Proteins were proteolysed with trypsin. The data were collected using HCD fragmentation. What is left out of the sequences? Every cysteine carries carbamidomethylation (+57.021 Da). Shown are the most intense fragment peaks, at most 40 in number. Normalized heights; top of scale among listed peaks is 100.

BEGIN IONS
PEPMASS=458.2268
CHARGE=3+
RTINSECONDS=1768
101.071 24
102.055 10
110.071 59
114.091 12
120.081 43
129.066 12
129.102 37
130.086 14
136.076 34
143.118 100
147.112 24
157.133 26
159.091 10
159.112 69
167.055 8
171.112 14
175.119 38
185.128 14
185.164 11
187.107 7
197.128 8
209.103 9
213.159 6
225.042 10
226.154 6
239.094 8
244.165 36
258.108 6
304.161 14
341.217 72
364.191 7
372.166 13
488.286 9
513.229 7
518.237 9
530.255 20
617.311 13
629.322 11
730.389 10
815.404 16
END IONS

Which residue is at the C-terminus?
Arginine, symbol R.

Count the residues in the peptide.
11 residues.

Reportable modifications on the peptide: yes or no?
No modification to report.

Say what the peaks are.
y1 175.119 | y2 304.161 | y4 530.255 | y5 629.322 | y6 815.404 | b2 187.107 | y4-NH3 513.229 | a2 159.112 | internal YAH 372.166 | imm. E 102.055 | imm. H 110.071 | imm. Y 136.076 | imm. W 159.091

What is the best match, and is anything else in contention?
SVYAHWVPEER (prob. 99%)

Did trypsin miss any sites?
No site was missed.

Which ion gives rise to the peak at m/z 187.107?
The m/z 187.107 peak is b2, meaning the first 2 residues (SV), charge 1+.

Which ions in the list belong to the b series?
b2.